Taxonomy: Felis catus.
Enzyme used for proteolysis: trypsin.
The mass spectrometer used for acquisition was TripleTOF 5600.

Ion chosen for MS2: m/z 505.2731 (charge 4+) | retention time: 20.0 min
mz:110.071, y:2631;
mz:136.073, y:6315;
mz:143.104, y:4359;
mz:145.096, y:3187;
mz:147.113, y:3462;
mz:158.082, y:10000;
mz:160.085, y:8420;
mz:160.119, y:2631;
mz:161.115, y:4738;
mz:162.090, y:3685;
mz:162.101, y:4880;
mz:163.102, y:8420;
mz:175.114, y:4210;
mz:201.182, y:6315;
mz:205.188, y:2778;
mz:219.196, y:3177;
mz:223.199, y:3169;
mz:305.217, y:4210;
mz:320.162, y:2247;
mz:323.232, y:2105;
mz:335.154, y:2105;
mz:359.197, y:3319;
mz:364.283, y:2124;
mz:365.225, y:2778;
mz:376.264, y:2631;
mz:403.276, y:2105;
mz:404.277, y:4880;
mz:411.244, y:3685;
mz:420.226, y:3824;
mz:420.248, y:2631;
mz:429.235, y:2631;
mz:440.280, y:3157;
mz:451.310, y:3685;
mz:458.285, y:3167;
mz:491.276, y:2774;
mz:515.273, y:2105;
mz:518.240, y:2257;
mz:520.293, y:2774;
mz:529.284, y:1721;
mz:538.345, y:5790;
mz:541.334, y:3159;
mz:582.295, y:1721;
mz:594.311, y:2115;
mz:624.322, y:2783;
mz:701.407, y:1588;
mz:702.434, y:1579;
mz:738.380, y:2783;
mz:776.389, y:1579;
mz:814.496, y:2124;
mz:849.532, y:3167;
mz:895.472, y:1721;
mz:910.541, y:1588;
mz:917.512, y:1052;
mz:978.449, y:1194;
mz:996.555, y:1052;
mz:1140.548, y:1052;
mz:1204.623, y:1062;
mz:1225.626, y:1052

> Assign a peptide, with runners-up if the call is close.
[+304.2054]-VHGGTTAEM[+15.9949]IYSK[+304.2054] (99%)

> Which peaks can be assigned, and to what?
* 451.31 = y1
* 538.35 = y2
* 701.41 = y3
* 814.50 = y4
* 404.28 = b1
* 541.33 = b2
* 429.24 = b6 2+
* 529.28 = b8 2+
* 420.23 = b6-H2O 2+
* 110.07 = Imm-H
* 136.07 = Imm-Y

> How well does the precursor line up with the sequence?
Referenced to the computed m/z of 505.2764, the error is -6.5 ppm.

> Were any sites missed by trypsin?
None were missed.